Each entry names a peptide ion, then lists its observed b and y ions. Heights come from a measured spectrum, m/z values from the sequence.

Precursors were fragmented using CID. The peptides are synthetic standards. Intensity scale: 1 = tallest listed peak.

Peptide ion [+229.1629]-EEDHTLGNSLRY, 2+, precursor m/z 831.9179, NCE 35
[338.182, 0.01](y(2)) [359.213, 0.08](b(1)) [451.266, 0.02](y(3)) [477.740, 0.01](b(6)(2+)) [488.255, 0.21](b(2)) [506.251, 0.04](b(7)(2+)) [530.780, 0.04](y(9)(2+)) [538.298, 0.03](y(4))
[563.272, 0.03](b(8)(2+)) [603.282, 0.98](b(3)) [606.788, 0.04](b(9)(2+)) [652.341, 0.16](y(5)) [652.815, 0.03](y(11)(2+)) [709.363, 0.10](y(6)) [740.341, 0.11](b(4)) [741.381, 0.26](b(11)(2+))
[822.447, 0.28](y(7)) [841.389, 0.03](b(5)) [923.495, 0.08](y(8)) [954.473, 0.05](b(6)) [1011.494, 0.02](b(7)) [1060.553, 1.00](y(9)) [1125.537, 0.04](b(8)) [1175.580, 0.10](y(10))
[1304.623, 0.07](y(11)) [1325.653, 0.02](b(10))

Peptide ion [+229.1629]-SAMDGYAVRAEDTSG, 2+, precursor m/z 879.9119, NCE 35
[317.202, 0.02](b(1)) [388.239, 0.03](b(2)) [519.280, 0.03](b(3)) [590.803, 0.04](b(9)(2+)) [626.321, 0.01](b(10)(2+)) [634.307, 0.56](b(4)) [691.328, 0.14](b(5)) [735.327, 0.03](y(7))
[748.356, 1.00](b(12)(2+)) [798.880, 0.06](b(13)(2+)) [834.395, 0.02](y(8)) [842.396, 0.04](b(14)(2+)) [854.392, 0.05](b(6)) [905.432, 0.03](y(9)) [925.429, 0.07](b(7)) [1024.497, 0.06](b(8))
[1068.496, 0.01](y(10)) [1125.517, 0.50](y(11)) [1240.544, 0.03](y(12)) [1371.584, 0.02](y(13)) [1442.622, 0.02](y(14))

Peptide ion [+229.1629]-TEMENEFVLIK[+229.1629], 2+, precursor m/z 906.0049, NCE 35
[331.218, 0.07](b(1)) [376.276, 1.00](y(1)) [424.794, 0.01](y(5)(2+)) [460.260, 0.05](b(2)) [489.360, 0.38](y(2)) [546.337, 0.13](y(7)(2+)) [591.301, 0.05](b(3)) [602.444, 0.08](y(3))
[610.858, 0.38](y(8)(2+)) [676.378, 0.21](y(9)(2+)) [701.512, 0.14](y(4)) [720.344, 0.10](b(4)) [740.900, 0.14](y(10)(2+)) [848.581, 0.37](y(5)) [963.429, 0.03](b(6)) [977.623, 0.06](y(6))
[1091.666, 0.06](y(7)) [1110.497, 0.05](b(7)) [1209.566, 0.07](b(8)) [1220.709, 0.04](y(8)) [1322.650, 0.26](b(9)) [1351.749, 0.05](y(9)) [1435.734, 0.50](b(10)) [1480.792, 0.07](y(10))

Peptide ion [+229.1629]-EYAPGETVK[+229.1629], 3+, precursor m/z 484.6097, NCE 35
[238.176, 0.02](y(2)(2+)) [288.700, 0.05](y(3)(2+)) [353.221, 0.02](y(4)(2+)) [359.213, 0.02](b(1)) [376.276, 0.57](y(1)) [381.732, 0.02](y(5)(2+)) [430.258, 1.00](y(6)(2+)) [465.777, 0.49](y(7)(2+))
[522.276, 0.09](b(2)) [547.308, 0.03](y(8)(2+)) [576.392, 0.42](y(3)) [593.313, 0.64](b(3)) [705.434, 0.04](y(4)) [747.387, 0.02](b(5)) [762.456, 0.03](y(5)) [859.509, 0.03](y(6))
[876.430, 0.02](b(6))

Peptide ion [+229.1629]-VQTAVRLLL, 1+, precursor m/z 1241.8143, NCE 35
[457.297, 0.26](b(2)) [514.371, 0.13](y(4)) [558.345, 0.34](b(3)) [613.440, 0.07](y(5)) [629.382, 0.74](b(4)) [684.477, 0.17](y(6)) [728.450, 0.84](b(5)) [785.524, 0.10](y(7))
[884.552, 0.89](b(6)) [913.583, 0.09](y(8)) [997.636, 0.33](b(7)) [1110.720, 1.00](b(8))

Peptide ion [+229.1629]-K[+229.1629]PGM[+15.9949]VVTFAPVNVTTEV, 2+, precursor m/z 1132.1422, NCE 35
[449.224, 0.01](y(4)) [587.428, 0.32](b(1)) [662.336, 0.02](y(6)) [667.899, 0.13](b(8)(2+)) [703.418, 0.40](b(9)(2+)) [741.502, 0.08](b(3)) [751.944, 0.02](b(10)(2+)) [801.478, 0.16](b(11)(2+))
[858.457, 0.69](y(8)) [888.538, 0.04](b(4)) [908.034, 0.80](b(13)(2+)) [929.494, 0.15](y(9)) [958.558, 0.24](b(14)(2+)) [987.606, 0.09](b(5)) [1009.081, 0.09](b(15)(2+)) [1073.603, 0.40](b(16)(2+))
[1076.562, 0.02](y(10)) [1086.675, 0.23](b(6)) [1177.610, 0.02](y(11)) [1187.722, 0.11](b(7)) [1334.791, 0.33](b(8)) [1405.828, 1.00](b(9)) [1601.949, 0.12](b(11)) [1676.856, 0.14](y(16))
[1715.992, 0.03](b(12)) [1815.060, 0.03](b(13))